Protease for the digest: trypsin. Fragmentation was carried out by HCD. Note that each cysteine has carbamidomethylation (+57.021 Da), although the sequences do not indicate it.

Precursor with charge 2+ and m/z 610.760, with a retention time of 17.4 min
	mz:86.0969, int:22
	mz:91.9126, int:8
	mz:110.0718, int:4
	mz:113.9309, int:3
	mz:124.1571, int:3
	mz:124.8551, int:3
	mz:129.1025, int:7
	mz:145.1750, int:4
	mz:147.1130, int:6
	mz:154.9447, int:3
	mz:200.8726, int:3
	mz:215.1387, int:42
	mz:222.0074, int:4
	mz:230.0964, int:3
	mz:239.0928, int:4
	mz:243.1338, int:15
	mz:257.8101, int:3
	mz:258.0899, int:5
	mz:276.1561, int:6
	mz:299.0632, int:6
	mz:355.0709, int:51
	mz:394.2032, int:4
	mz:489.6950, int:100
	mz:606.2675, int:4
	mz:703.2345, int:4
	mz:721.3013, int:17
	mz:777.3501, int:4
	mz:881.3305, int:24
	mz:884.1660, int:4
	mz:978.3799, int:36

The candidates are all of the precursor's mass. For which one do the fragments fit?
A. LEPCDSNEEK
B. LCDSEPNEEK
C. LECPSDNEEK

Result: A, LEPCDSNEEK. Counting the matched b and y ions gives 8 for A, 2 for B and 6 for C.

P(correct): 99%
Annotation:
147.1130	y(1)
276.1561	y(2)
606.2675	y(5)
721.3013	y(6)
881.3305	y(7)
978.3799	y(8)
489.6950	y(8)^2+
243.1338	b(2)
129.1025	y(1)-H2O
215.1387	a(2)
230.0964	int PC-CO
258.0899	int PC
703.2345	int PCDSNE
86.0969	imm(L/I)